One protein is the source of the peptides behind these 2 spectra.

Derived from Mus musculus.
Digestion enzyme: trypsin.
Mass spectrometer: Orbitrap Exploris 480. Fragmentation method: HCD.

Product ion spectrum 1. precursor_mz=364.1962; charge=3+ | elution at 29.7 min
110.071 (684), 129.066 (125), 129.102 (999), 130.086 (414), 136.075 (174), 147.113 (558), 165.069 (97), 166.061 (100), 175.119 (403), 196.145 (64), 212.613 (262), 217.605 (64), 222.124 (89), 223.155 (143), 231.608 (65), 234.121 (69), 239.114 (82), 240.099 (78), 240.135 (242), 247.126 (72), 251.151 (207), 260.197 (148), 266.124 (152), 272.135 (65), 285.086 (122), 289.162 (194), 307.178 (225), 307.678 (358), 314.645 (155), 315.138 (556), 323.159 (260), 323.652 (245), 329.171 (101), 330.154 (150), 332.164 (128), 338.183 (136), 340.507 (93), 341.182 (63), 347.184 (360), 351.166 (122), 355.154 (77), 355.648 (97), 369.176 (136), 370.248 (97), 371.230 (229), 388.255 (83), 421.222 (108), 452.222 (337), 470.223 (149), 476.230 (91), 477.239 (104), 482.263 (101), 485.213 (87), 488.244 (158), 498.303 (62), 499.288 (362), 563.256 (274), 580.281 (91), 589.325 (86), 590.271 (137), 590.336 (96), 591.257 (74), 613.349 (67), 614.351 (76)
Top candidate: EKETSQQLK
Estimated confidence: confident, 99%
Marked peaks: y1 at 147.113; y2 at 260.197; y3 at 388.255; b4 at 488.244; y1-H2O at 129.102; y1-NH3 at 130.086; y3-NH3 at 371.230; y4-H2O at 498.303; y4-NH3 at 499.288; b2-H2O at 240.135; b3-H2O at 369.176; b4-H2O at 470.223

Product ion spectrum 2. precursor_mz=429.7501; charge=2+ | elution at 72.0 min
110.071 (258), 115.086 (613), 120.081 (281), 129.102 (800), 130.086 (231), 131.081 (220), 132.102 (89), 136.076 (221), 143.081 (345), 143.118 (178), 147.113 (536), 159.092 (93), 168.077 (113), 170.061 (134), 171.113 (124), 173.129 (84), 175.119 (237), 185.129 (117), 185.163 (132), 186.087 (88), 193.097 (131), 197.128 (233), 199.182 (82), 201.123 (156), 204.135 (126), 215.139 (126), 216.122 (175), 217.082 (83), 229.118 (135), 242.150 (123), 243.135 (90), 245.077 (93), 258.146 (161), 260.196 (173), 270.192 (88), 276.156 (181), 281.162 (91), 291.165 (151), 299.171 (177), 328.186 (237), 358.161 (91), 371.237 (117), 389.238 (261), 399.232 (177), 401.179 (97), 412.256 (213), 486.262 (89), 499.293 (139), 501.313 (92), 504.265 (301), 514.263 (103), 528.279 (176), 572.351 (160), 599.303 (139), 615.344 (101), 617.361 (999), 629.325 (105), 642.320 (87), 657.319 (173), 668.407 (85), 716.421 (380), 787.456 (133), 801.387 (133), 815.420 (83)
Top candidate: AAVLDLEK
Estimated confidence: confident, 99%
Marked peaks: y1 at 147.113; y2 at 276.156; y3 at 389.238; y4 at 504.265; y6 at 716.421; y7 at 787.456; b2 at 143.081; b3 at 242.150; y1-H2O at 129.102; y1-NH3 at 130.086; y2-H2O at 258.146; y4-H2O at 486.262; a2 at 115.086; int VLD at 328.186; int DLE at 358.161

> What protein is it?
Early endosome antigen 1 (Eea1, Q8BL66).

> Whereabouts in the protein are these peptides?
AAVLDLEK (885-892), EKETSQQLK (922-930).

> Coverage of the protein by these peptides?
Sequence coverage: 17/1411 residues, 1%.